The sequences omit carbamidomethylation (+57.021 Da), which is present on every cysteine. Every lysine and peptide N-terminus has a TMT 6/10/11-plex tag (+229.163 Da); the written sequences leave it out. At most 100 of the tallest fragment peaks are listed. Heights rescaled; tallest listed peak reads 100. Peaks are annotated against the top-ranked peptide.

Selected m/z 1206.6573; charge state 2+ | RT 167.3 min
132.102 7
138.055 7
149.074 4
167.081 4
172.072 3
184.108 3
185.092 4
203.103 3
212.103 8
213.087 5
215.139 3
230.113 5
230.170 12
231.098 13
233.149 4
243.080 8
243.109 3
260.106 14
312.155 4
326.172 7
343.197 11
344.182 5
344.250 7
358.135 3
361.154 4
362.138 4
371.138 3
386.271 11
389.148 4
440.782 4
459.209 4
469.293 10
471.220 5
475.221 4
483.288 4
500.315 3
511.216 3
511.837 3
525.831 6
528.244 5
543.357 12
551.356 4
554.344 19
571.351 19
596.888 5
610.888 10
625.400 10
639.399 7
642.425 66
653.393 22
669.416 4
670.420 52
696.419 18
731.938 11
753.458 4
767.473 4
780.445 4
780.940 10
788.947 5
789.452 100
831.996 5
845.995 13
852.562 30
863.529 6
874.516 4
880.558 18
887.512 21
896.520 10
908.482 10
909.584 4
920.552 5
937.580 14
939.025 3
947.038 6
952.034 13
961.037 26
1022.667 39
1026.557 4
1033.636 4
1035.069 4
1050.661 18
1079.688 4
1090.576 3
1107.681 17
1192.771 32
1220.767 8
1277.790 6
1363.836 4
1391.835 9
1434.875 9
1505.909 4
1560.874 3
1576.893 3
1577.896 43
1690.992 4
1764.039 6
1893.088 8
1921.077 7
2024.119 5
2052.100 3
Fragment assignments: 132.102 y1; 233.149 y2; 386.271 b1; 500.315 b3; 571.351 b4; 670.420 b5; 767.473 b6; 880.558 b7; 937.580 b8; 1050.661 b9; 1107.681 b10; 1220.767 b11; 610.888 b11(2+); 1277.790 b12; 639.399 b12(2+); 1391.835 b13; 696.419 b13(2+); 731.938 b14(2+); 1577.896 b15; 789.452 b15(2+); 1690.992 b16; 845.995 b16(2+); 896.520 b17(2+); 1921.077 b18; 961.037 b18(2+); 2052.100 b19; 1026.557 b19(2+); 215.139 y2-H2O; 343.197 y3-H2O; 344.182 y3-NH3; 475.221 y4-NH3; 483.288 b3-NH3; 653.393 b5-NH3; 863.529 b7-NH3; 920.552 b8-NH3; 1033.636 b9-NH3; 1560.874 b15-NH3; 780.445 b15-H2O(2+); 780.940 b15-NH3(2+); 887.512 b17-H2O(2+); 952.034 b18-H2O(2+); 543.357 a4; 642.425 a5; 852.562 a7; 909.584 a8; 1022.667 a9; 1079.688 a10; 1192.771 a11; 1363.836 a13; 2024.119 a19; 172.072 int. GN; 203.103 int. TE-CO; 212.103 int. QT-H2O; 213.087 int. TE-H2O; 230.113 int. QT; 231.098 int. TE; 243.109 int. GNA; 260.106 int. MQ; 358.135 int. GNAD; 361.154 int. MQT; 362.138 int. TEM; 371.138 int. EMQ-H2O; 389.148 int. EMQ; 459.209 int. DITE; 551.356 int. PIGIGI; 230.170 cleaved tag
Plausible peptides:
1. RGGAVPIGIGIGNADITEMQTI | very strong, 99%
Molecular formula: C101[13C]4H179N28[15N]O33S
Matched intensity: 81%
Source protein: Collagen alpha-3(VI) chain (COL6A3, P12111)
Protein positions: 1157-1178
Neutral mass: 2411.300 Da
Cleavage: one end was not made by the enzyme
Order not shown by the fragments: none

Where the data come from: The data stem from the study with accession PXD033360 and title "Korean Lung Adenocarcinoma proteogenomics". The sample was prepared from Homo sapiens. Recorded for this sample: material: lung tissue; clinical group: never-smoker lung adenocarcinoma without EGFR or ALK alteration; extract: tryptic peptides, high-pH reversed-phase fraction, global proteome; fraction: 18. The peptides result from digestion with trypsin. Fragmentation: HCD; instrument: Q Exactive.